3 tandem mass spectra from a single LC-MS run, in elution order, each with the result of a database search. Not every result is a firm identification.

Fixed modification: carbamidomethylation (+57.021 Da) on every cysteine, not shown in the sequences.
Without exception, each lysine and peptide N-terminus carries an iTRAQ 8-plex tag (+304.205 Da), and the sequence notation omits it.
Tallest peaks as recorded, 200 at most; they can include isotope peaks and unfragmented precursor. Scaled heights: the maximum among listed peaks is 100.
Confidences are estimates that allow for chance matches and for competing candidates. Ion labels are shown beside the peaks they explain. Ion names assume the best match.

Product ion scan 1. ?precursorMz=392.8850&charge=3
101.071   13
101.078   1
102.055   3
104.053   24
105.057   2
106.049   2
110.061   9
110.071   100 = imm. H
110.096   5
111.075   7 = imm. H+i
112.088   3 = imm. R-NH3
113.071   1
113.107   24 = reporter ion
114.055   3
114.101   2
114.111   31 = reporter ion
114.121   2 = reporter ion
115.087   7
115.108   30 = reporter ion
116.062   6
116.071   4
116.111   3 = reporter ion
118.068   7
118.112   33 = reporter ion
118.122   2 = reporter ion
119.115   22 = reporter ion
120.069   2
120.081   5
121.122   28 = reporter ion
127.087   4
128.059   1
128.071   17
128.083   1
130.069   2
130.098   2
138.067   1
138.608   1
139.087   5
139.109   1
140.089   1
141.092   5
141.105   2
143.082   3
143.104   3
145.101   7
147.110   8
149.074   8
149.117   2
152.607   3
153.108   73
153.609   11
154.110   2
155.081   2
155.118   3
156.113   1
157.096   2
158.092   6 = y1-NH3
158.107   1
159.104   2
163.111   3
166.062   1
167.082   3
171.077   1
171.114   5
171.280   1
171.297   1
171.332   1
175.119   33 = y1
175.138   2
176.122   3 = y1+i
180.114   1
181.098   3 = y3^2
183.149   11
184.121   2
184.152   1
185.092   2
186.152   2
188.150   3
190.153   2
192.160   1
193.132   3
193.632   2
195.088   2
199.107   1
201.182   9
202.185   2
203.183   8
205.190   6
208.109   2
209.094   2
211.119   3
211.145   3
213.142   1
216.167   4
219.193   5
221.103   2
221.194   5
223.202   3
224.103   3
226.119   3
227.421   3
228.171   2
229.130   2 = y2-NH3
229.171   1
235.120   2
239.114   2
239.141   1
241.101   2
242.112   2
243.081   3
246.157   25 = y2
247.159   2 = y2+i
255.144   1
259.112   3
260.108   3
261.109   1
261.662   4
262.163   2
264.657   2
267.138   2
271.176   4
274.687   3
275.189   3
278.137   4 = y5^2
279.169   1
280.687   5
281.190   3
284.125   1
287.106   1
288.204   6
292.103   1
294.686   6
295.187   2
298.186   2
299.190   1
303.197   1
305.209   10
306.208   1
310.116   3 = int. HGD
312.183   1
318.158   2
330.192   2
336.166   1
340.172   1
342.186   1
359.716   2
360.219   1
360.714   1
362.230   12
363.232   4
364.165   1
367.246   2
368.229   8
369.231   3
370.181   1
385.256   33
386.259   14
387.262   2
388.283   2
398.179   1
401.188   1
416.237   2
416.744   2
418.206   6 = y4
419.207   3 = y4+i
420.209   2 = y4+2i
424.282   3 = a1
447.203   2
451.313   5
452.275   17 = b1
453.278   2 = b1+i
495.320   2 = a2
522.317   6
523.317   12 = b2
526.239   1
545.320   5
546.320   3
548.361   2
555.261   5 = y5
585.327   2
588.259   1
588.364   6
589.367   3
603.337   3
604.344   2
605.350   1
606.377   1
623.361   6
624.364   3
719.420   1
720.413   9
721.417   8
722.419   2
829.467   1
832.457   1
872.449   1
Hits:
1. FAVHGDAR (0.90)

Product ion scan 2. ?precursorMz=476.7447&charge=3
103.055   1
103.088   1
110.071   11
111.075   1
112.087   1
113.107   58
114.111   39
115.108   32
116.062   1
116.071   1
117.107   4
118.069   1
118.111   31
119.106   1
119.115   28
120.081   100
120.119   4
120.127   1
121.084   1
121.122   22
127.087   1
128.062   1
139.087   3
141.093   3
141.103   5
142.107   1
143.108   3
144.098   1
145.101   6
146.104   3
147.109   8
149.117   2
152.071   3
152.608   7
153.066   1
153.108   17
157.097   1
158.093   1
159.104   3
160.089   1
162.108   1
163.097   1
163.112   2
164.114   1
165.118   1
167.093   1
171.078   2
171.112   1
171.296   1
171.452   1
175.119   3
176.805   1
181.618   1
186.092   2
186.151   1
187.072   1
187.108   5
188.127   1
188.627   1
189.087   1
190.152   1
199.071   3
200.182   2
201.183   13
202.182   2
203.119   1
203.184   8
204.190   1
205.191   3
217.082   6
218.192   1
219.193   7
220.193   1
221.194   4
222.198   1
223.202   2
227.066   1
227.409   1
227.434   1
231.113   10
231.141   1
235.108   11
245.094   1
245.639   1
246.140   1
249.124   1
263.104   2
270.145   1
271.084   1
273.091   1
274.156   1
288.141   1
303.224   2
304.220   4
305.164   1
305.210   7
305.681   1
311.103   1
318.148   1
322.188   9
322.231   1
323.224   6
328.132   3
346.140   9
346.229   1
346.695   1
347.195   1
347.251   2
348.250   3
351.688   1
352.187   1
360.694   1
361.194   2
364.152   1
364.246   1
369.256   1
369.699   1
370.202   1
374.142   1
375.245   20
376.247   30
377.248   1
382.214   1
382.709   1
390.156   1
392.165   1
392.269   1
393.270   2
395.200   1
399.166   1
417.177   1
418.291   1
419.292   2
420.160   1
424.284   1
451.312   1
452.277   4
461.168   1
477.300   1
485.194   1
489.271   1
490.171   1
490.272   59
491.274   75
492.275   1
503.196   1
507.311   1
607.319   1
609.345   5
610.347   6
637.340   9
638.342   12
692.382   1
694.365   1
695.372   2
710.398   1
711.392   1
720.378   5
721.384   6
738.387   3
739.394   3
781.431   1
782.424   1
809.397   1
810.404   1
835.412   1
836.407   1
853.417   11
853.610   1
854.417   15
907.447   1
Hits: no reliable match

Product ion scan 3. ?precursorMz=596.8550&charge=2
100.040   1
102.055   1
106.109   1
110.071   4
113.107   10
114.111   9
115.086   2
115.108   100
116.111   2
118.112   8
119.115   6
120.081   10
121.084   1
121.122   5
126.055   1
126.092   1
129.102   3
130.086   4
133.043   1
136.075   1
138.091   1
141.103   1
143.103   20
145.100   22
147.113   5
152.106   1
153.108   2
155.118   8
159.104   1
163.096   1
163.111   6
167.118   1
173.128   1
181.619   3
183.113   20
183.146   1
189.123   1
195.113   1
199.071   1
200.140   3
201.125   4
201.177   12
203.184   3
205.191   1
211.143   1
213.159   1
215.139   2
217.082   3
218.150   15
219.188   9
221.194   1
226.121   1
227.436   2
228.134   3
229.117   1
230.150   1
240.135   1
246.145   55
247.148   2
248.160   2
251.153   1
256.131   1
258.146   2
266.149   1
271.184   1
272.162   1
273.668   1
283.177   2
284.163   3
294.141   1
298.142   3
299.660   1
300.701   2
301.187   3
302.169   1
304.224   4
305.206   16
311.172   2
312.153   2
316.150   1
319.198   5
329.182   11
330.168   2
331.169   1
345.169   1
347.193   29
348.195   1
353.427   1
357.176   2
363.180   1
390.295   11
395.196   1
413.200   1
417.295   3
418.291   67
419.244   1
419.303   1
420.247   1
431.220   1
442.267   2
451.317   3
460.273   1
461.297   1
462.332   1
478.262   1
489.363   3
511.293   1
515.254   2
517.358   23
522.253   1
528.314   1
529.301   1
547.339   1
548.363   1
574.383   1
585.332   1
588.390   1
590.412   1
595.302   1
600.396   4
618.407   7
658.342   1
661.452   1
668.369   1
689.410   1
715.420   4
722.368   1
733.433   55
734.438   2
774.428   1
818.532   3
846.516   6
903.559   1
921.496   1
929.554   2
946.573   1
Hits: none found

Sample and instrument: The sample is from Capra hircus. Sample conditions: strain: Anhui white goat; material: ovary; itraq mix: prepubertal and pubertal ovaries. The peptides come from proteins digested with trypsin. The experiment used Q Exactive HF as its mass spectrometer.